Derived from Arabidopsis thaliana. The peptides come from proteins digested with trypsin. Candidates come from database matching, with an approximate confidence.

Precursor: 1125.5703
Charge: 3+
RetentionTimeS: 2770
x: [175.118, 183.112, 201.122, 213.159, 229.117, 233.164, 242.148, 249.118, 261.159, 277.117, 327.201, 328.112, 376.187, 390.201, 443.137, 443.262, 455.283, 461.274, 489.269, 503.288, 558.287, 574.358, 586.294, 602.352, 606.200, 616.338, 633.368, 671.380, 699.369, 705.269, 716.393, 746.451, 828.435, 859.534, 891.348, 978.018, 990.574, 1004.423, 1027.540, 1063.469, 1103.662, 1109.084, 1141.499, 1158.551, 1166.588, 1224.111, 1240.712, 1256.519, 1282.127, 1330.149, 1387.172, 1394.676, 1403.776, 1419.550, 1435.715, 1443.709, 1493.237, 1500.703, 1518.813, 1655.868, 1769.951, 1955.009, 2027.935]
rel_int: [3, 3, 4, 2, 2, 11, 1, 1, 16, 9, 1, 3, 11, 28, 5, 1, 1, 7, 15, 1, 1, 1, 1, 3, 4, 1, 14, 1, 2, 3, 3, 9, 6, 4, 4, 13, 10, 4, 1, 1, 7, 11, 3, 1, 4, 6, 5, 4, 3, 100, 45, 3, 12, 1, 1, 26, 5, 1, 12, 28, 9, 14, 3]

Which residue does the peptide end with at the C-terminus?
Arginine (R)

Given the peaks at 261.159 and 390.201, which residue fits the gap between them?
The gap amounts to 129.042; the matching residue is glutamate (E) at residue mass 129.043.

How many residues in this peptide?
27 amino acid residues.

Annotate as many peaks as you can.
175.12 is y1 | 201.12 is internal-EV-CO | 213.16 is internal-VL | 229.12 is internal-EV | 233.16 is a2 | 261.16 is b2 | 277.12 is internal-FE | 327.20 is internal-VLN | 328.11 is internal-PDD | 376.19 is internal-FEV | 390.20 is b3 | 443.14 is internal-PDDD | 461.27 is a4 | 489.27 is b4 | 574.36 is a5 | 602.35 is b5 | 606.20 is internal-PDDDY | 616.34 is y5-NH3 | 633.37 is y5 | 699.37 is b6-NH3 | 705.27 is internal-PDDDYV | 716.39 is b6 | 746.45 is y6 | 828.44 is y13^2 | 859.53 is y7 | 978.02 is y15^2 | 990.57 is y8 | 1027.54 is y16^2 | 1103.66 is y9 | 1109.08 is y17^2 | 1141.50 is b10-NH3 | 1166.59 is y18^2 | 1224.11 is y19^2 | 1240.71 is y10 | 1330.15 is y21^2 | 1387.17 is y22^2 | 1403.78 is y11 | 1443.71 is y23^2 | 1493.24 is y24^2 | 1518.81 is y12 | 1655.87 is y13 | 1955.01 is y15

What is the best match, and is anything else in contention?
1. IFEVLNPDDDYVWIHDYHLMILPTFLR	almost certain, 99%

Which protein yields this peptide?
Probable alpha,alpha-trehalose-phosphate synthase [UDP-forming] 11 (TPS11, Q9ZV48), residues 182 to 208; the same sequence is also encoded elsewhere (other genes: 3).

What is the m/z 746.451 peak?
The peak at m/z 746.451 comes from y6, that is, the last 6 residues (LPTFLR), charge 1+.